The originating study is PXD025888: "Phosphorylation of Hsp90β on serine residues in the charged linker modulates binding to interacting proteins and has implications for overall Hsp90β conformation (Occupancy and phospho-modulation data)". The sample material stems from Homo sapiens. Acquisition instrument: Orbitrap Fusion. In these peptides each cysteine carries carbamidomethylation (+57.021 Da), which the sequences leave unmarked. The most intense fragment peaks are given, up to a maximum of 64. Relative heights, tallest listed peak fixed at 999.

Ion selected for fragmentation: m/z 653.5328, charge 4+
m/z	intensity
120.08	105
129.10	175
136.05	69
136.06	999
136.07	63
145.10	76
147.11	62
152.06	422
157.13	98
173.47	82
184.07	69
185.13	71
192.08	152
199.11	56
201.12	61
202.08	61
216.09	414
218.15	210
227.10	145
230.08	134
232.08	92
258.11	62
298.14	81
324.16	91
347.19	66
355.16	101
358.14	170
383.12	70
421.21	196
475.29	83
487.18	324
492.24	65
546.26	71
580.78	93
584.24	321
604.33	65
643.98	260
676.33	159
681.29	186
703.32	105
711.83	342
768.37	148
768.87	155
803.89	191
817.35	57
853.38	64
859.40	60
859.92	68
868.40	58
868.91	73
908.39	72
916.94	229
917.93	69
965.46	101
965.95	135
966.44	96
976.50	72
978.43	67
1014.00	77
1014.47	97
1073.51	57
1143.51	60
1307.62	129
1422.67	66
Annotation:
y1 +K 147.11
y2 +A 218.15
y3 +E 347.19
y4 +K 475.29
y5 +E 604.33
y8 +DEK 976.50
y9^2+ +D 546.26
y11^2+ +FS(+79.97) 703.32
y13^2+ +LD 817.35
y17^2+ 1014.47
b2 +ND 230.08
b3 +Q 358.14
b4 +E 487.18
b5 +P 584.24
b6 +P 681.29
b9 +PEA 978.43
y1-H2O 129.10
y2-NH3 201.12
y10-H3PO4^2+ 580.78
y11-H3PO4 1307.62
y12-H3PO4^2+ 711.83
y13-H3PO4^2+ 768.37
y14-H3PO4^2+ 803.89
y15-H3PO4^2+ 868.40
y15-H2O^2+ 908.39
y16-H3PO4^2+ 916.94
y17-H3PO4^2+ 965.46
y18-H3PO4^2+ 1014.00
b10-H2O 1073.51
a2 202.08
internal AL-CO 157.13
internal AL 185.13
internal EP-CO 199.11
internal EP 227.10
internal QE 258.11
internal PEA 298.14
internal EPP 324.16
internal QEP 355.16
internal EPPP 421.21
internal PPPEA 492.24
imm. F 120.08
y13-H3PO4^2+ iso1 768.87
y15-H3PO4^2+ iso1 868.91
y17-H3PO4^2+ iso1 965.95
y17-H3PO4^2+ iso2 966.44
Candidate: NDQEPPPEALDFS(+79.97)DDEKEKEAK
Assignment confidence: confident
PTMs: phosphorylation on S13 | Formula: C107H164N27O47P | Error: +0.4 ppm | Intensity explained: 62% | Bonds covered: 14 of 21 | Protein: H/ACA ribonucleoprotein complex non-core subunit NAF1 (NAF1, Q96HR8) | Position in protein: 303-324 | Organism: Homo sapiens | Stretches of unproven order: N1-D2, P7-A9, L10-D11, F12-S13, D15-K17